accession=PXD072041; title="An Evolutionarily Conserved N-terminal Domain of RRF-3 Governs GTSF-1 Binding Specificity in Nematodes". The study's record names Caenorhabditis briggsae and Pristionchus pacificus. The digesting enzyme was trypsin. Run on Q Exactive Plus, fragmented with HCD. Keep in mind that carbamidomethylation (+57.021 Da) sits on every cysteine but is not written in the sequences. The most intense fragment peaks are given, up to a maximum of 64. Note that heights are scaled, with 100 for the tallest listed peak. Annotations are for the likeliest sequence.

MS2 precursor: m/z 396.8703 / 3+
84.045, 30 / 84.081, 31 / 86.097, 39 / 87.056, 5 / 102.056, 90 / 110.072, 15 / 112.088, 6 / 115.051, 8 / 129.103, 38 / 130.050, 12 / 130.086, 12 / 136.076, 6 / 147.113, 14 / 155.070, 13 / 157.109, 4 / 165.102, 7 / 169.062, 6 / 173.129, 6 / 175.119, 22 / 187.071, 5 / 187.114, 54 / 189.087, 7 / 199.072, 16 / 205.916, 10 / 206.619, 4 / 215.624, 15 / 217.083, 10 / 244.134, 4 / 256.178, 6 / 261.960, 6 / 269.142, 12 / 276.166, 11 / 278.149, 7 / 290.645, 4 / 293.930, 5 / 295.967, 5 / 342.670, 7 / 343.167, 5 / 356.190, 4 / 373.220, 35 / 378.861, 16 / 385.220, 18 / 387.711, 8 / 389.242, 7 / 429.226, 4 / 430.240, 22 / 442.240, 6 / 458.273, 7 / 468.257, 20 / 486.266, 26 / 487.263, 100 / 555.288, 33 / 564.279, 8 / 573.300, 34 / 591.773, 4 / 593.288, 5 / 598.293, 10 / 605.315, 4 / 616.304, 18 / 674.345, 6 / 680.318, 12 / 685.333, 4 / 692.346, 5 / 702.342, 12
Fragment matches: 84.045 [immonium E-H2O], 87.056 [int. GG-CO], 102.056 [immonium E], 112.088 [immonium R-NH3], 115.051 [int. GG], 157.109 [y1-H2O], 169.062 [int. EG-H2O], 175.119 [y1], 187.071 [int. EG], 187.114 [y3^2], 189.087 [int. TS], 199.072 [int. SE-H2O], 206.619 [y4-H2O^2], 215.624 [y4^2], 217.083 [int. SE], 244.134 [y5^2], 256.178 [b2], 276.166 [y2], 278.149 [b5-H2O^2], 342.670 [b6-H2O^2], 356.190 [y3-NH3], 373.220 [y3], 385.220 [b3], 430.240 [y4], 458.273 [a4], 468.257 [b4-H2O], 486.266 [b4], 487.263 [y5], 555.288 [b5-H2O], 573.300 [b5], 598.293 [y6-H2O], 616.304 [y6], 674.345 [a6], 685.333 [y7-H2O], 702.342 [b6]
Peptide call: RVETSEGGPTR
Conf.: 0.99
PTMs: none | Elemental formula: C47H81N17O19 | Monoisotopic mass: 1187.5895 Da | Explained intensity: 68% | Cleavages seen: 9 of 10 | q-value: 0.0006 | Protein's organism: Pristionchus pacificus | Precursor neutral mass: 1187.589 Da | Order not fixed by the main ion series: R1-V2